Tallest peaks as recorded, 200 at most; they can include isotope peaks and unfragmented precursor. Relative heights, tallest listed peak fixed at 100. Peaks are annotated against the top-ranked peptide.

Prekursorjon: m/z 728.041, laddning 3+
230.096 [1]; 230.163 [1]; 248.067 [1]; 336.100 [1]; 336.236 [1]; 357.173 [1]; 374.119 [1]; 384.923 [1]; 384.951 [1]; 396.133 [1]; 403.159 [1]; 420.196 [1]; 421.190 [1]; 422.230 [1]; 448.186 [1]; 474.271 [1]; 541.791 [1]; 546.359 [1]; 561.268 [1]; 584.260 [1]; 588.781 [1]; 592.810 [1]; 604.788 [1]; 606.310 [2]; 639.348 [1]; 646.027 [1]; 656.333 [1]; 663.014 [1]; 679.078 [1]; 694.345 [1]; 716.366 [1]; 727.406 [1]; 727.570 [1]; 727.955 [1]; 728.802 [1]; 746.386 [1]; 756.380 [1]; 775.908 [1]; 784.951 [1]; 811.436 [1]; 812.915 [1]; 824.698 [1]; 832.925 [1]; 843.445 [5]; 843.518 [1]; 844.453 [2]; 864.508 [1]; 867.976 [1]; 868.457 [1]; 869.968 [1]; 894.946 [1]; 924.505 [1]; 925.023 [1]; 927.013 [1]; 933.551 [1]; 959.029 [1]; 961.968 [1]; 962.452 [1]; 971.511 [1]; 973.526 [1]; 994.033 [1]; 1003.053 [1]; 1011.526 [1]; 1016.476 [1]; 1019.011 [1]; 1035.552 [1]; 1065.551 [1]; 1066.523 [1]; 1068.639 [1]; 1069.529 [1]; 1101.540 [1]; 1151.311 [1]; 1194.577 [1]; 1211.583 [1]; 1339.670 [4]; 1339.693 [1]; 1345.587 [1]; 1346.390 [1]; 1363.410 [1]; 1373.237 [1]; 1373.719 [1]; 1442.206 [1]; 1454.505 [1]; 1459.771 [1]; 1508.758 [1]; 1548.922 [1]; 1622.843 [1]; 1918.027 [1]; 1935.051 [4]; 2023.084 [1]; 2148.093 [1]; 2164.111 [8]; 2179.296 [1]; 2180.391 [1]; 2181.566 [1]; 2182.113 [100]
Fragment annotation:
746.39 → y6
843.45 → y7
422.23 → y7^2+
971.51 → y8
1508.76 → y12
811.44 → y13^2+
867.98 → y14^2+
924.51 → y15^2+
1935.05 → y16
1011.53 → y17^2+
248.07 → b2
448.19 → b4
561.27 → b5
541.79 → b9^2+
606.31 → b10^2+
1339.67 → b11
832.93 → b14^2+
961.97 → b16^2+
1918.03 → y16-17
959.03 → y16-18^2+
656.33 → b6-18
1065.55 → b9-17
1194.58 → b10-17
2182.11 → parent
844.45 → y7 13C
Suggested sequence: C(cam)SSILLHGK(hib)EQPLDEELK - very low, 35%
Neutral mass: 2181.101 Da

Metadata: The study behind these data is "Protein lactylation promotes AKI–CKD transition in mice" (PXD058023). Sample origin: Mus musculus. Recorded for this sample: material: kidney. Proteins were digested with trypsin. Spectra from timsTOF Pro. The software merged each recognised isotope cluster into one peak at charge 1.